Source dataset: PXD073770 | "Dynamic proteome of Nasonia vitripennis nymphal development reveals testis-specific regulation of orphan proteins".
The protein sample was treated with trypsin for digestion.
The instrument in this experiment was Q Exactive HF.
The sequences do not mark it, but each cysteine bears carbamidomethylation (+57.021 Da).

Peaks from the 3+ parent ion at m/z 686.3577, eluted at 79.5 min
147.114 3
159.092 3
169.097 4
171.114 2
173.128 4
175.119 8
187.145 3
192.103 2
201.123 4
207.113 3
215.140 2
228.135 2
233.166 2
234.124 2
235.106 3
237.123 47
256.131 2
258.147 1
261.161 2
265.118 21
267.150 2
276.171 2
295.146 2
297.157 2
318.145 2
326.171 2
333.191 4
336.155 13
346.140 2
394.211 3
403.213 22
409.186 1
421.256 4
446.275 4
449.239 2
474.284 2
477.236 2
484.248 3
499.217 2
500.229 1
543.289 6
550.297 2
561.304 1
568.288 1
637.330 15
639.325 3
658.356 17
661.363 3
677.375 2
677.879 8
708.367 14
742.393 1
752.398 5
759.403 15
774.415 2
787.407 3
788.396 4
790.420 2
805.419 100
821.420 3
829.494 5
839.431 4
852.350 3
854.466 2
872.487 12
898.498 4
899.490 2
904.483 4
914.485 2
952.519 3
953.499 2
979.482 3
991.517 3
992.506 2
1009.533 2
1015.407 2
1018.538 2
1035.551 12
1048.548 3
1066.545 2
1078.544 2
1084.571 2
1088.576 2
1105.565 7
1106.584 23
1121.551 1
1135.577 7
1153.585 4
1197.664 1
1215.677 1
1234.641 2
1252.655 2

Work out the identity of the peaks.
- 175.119: y1
- 421.256: y3
- 550.297: y4
- 637.330: y5
- 708.367: y6
- 805.419: y7
- 403.213: y7++
- 904.483: y8
- 991.517: y9
- 1048.548: y10
- 1105.565: y11
- 276.171: b2
- 752.398: b6
- 839.431: b7
- 952.519: b8
- 1009.533: b9
- 1066.545: b10
- 1153.585: b11
- 1252.655: b12
- 787.407: y7-H2O
- 788.396: y7-NH3
- 394.211: y7-H2O++
- 774.415: y15-H2O++
- 821.420: b7-H2O
- 992.506: b9-NH3
- 1135.577: b11-H2O
- 568.288: b11-H2O++
- 1234.641: b12-H2O
- 169.097: internal PA
- 171.114: internal LG
- 173.128: internal LS-CO
- 201.123: internal LS
- 228.135: internal LGG
- 233.166: internal FL-CO
- 256.131: internal PAS
- 258.147: internal SLG
- 261.161: internal FL
- 449.239: internal TFLS
- 477.236: internal DTFL

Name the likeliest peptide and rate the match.
1) FKDTFLSLGGSVPASEVFR, probability 90%
Likely also present: TYAYLTPDLWK/2 at m/z 685.85, with y1 147.114, b2 265.118, y2 333.191, b3 336.155, y3 446.275, b4 499.217, y4 561.304, y5 658.356, y6 759.403, y7 872.487, y8 1035.551, y9 1106.584